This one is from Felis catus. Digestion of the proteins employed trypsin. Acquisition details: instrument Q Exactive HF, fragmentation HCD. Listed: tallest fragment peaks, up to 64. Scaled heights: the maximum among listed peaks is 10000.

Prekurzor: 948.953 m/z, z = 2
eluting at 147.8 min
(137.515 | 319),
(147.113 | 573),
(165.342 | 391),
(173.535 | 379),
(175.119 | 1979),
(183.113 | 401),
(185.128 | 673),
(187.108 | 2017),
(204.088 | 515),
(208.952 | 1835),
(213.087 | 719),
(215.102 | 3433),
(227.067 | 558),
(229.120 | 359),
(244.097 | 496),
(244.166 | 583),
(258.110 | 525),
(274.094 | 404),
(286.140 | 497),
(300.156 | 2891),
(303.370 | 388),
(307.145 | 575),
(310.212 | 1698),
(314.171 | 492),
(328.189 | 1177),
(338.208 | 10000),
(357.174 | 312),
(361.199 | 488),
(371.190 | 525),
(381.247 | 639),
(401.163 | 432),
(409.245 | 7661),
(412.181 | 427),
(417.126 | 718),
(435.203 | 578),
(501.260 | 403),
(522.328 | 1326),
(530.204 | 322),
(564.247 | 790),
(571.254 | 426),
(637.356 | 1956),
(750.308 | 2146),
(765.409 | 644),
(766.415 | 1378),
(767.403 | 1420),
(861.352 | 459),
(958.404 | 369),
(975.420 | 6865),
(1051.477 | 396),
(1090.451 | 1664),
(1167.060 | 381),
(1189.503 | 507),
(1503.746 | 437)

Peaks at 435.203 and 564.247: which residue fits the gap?
It works out to 129.044, which fits glutamate (E) (residue mass 129.043).

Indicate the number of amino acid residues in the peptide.
17 residues long.

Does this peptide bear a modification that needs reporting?
Yes, namely cyclisation to pyroglutamate on the N-terminus and carbamidomethylation on C16.

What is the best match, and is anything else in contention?
[-17.0265]-QLLALDAVDPQGEEQC[+57.0215]K
Estimated confidence: 99%

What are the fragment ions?
147.113 [y1], 185.128 [int LA], 187.108 [int VD-CO], 213.087 [int DP], 215.102 [int VD], 229.120 [int LD], 258.110 [int EQ], 286.140 [int DAV], 300.156 [int ALD], 307.145 [y2], 310.212 [a3], 338.208 [b3], 371.190 [int ALDA], 381.247 [a4], 409.245 [b4], 412.181 [int PQGE], 435.203 [y3], 522.328 [b5], 564.247 [y4], 637.356 [b6], 750.308 [y6], 975.420 [y8], 1090.451 [y9]